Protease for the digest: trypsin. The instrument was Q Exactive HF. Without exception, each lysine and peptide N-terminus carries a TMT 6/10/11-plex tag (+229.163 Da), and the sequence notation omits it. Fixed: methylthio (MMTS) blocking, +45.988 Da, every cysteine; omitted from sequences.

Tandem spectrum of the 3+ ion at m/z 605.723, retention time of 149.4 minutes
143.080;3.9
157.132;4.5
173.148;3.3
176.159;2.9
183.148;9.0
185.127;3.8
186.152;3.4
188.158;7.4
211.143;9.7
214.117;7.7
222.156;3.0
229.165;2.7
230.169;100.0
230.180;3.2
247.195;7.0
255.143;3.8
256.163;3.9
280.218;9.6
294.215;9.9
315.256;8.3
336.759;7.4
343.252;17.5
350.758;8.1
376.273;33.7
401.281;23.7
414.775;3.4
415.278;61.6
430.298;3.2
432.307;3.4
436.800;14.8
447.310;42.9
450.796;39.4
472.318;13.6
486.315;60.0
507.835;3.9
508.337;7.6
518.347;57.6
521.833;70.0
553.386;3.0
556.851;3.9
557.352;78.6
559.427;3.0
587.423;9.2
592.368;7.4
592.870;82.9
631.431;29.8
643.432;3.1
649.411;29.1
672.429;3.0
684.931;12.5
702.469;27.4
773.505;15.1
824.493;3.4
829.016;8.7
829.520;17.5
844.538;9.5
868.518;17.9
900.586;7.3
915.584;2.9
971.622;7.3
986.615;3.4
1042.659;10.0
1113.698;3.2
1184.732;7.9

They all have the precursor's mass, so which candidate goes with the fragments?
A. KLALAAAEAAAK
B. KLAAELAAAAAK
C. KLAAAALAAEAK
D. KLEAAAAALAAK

The peptide is KLEAAAAALAAK (D). Totals of matched b and y ions: 8 for A, 11 for B, 6 for C and 25 for D.

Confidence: 99%
Peak labels: tag ion 230.169, b8++ 592.870, b7++ 557.352, b6++ 521.833, b3++ 415.278, b5++ 486.315, y3+ 518.347, y2+ 447.310, b4++ 450.796, y1+ 376.273, y4+ 631.431, b9++ 649.411, y5+ 702.469, y6+ 773.505, b10++ 684.931, b6+ 1042.659, b1++ 294.215, y7+ 844.538, b1+ 587.423, b2++ 350.758, b8+ 1184.732, internal-AAA 214.117, b5+ 971.622, b4+ 900.586, internal-AL-CO 157.132, internal-AAL 256.163, internal-AA 143.080, internal-AL 185.127, y9+ 986.615, b7+ 1113.698, a1+ 559.427, y8+ 915.584